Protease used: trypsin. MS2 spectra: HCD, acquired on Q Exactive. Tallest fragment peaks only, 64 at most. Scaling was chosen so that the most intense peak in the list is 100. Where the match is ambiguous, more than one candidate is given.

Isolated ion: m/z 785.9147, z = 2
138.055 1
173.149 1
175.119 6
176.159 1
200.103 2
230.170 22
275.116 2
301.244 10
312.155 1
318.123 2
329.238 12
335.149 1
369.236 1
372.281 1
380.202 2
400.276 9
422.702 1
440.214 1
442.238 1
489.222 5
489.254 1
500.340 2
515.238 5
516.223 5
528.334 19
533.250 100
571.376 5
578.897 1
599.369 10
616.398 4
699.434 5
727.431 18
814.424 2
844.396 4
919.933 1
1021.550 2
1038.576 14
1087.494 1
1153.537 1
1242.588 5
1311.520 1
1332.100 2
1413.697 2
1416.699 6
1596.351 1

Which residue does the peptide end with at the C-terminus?
Arginine, R.

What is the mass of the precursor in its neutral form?
Applying (m/z − 1.00728) × 2 yields 1569.815 Da.

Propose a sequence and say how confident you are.
[TMT6plex]-VAQAQPVDPTC[Carbamidomethyl]R
Confidence: confident

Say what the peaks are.
  175.119 y1+
  200.103 internal AQ
  230.170 cleaved tag
  301.244 a1+
  312.155 internal PVD
  318.123 y2-NH3+
  329.238 b1+
  335.149 y2+
  372.281 a2+
  400.276 b2+
  422.702 y7++
  440.214 internal QPVD
  500.340 a3+
  515.238 y4-H2O+
  516.223 y4-NH3+
  528.334 b3+
  533.250 y4+
  571.376 a4+
  599.369 b4+
  699.434 a5+
  727.431 b5+
  844.396 y7+
  1021.550 b8-NH3+
  1038.576 b8+
  1153.537 y10-H2O+
  1242.588 y11+

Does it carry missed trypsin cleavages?
Missed sites: 0.

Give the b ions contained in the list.
b1, b2, b3, b4, b5 and b8.

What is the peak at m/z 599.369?
The peak at m/z 599.369 comes from b4+, that is, the first 4 residues (VAQA), charge 1+.

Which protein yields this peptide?
Kynurenine formamidase (AFMID, Q63HM1), residues 227 to 238.